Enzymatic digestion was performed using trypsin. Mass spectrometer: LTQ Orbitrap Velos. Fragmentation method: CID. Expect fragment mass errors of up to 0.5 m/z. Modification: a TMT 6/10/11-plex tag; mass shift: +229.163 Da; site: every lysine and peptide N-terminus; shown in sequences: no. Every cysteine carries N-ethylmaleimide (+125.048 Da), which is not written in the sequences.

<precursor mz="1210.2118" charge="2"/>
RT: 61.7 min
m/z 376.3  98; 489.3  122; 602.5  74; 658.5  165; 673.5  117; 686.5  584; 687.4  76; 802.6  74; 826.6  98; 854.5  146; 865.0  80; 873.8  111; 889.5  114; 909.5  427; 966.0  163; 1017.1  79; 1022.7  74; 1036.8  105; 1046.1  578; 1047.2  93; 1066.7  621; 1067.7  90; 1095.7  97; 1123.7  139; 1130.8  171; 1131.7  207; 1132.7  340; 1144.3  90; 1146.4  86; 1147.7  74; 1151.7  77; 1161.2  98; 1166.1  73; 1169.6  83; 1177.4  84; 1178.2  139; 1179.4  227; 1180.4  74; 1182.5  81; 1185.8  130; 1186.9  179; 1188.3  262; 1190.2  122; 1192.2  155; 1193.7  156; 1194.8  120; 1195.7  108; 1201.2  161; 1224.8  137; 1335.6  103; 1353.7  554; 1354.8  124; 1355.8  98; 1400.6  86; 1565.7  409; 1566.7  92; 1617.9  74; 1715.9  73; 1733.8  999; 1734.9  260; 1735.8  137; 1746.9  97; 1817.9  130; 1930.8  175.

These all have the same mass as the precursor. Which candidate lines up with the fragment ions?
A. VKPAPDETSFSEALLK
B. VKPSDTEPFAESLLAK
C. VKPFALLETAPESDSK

A; VKPAPDETSFSEALLK.

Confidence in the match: 99%
Annotation: 376.3 y1 | 489.3 y2 | 602.5 y3 | 658.5 a2 | 673.5 y4 | 686.5 b2 | 687.4 b2 13C | 802.6 y5 | 826.6 a4 | 854.5 b4 | 865.0 b12-H2O++ | 889.5 y6 | 909.5 b13++ | 966.0 b14++ | 1022.7 b15++ | 1046.1 y15++ | 1066.7 b6 | 1067.7 b6 13C | 1123.7 y8 | 1195.7 b7 | 1201.2 prec-H2O++ | 1224.8 y9 | 1335.6 y10-H2O | 1353.7 y10 | 1354.8 y10 13C | 1565.7 y12 | 1566.7 y12 13C | 1617.9 b11 | 1715.9 y14-H2O | 1733.8 y14 | 1734.9 y14 13C | 1746.9 b12 | 1817.9 b13